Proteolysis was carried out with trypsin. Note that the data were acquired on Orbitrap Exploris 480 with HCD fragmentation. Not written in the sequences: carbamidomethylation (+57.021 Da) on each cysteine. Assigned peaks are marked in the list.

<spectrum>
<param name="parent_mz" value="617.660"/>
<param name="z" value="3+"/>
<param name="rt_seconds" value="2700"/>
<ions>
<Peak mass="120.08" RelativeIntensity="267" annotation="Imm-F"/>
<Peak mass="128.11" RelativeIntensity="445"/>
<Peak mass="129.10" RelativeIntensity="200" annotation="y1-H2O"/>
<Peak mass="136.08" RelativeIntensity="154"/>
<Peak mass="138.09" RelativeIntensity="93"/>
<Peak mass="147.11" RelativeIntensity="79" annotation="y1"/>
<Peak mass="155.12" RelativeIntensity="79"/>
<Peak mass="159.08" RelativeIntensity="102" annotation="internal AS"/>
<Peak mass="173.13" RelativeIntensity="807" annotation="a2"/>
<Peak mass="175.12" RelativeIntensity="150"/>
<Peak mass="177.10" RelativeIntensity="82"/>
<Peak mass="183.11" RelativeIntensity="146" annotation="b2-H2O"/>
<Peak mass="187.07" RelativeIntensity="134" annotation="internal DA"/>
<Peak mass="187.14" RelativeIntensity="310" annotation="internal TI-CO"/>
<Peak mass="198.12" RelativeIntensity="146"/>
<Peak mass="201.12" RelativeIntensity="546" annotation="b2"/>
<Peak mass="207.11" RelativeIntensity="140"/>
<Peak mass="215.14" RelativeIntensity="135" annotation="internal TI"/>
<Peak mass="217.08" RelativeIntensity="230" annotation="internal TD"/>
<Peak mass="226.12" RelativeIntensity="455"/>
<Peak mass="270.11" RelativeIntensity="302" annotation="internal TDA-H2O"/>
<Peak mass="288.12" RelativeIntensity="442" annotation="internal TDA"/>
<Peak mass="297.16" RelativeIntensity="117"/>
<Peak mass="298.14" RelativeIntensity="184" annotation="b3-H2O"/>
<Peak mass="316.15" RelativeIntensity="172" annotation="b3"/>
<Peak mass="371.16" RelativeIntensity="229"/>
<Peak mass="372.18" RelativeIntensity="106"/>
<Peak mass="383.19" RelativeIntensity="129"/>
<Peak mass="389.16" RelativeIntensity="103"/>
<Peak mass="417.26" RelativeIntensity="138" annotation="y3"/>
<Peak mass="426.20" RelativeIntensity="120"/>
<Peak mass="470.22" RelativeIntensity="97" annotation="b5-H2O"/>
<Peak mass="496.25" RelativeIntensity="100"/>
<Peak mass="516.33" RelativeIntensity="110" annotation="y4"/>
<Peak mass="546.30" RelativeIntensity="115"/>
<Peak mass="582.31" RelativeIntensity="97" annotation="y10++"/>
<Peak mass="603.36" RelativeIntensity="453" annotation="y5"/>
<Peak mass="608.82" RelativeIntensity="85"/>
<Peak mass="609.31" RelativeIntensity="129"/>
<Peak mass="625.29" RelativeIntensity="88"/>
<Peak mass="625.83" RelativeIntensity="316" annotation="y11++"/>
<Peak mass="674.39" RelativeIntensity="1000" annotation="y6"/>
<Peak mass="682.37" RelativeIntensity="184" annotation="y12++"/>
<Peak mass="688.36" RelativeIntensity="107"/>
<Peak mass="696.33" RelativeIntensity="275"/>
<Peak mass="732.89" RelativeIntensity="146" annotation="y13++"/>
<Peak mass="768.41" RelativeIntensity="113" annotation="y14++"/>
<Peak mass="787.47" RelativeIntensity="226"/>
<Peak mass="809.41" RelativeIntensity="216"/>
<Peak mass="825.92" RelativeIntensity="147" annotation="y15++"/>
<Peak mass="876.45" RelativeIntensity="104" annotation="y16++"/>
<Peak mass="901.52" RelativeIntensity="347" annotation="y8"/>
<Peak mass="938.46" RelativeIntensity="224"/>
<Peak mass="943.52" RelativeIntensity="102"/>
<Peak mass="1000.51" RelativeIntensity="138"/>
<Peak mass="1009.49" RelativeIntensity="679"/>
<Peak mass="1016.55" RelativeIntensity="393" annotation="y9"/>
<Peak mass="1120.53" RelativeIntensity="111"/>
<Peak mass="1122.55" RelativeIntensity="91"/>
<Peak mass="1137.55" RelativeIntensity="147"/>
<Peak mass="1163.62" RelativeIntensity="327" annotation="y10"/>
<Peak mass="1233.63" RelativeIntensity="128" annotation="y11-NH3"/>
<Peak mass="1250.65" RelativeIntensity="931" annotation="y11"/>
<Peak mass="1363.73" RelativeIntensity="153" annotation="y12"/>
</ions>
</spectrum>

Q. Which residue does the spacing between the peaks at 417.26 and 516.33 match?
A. Observed 99.07, residue mass 99.07, matched to valine (V).

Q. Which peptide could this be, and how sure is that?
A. VTDATISFDNIASVNRK
Match confidence: 0.99
Other candidates: none

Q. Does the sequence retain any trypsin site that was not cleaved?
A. Cleavage was missed after R16, for a total of 1.

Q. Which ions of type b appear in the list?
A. b2 and b3.

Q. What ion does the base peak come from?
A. The ion y6 gives the peak at m/z 674.39; it corresponds to the last 6 residues (ASVNRK), charge 1+.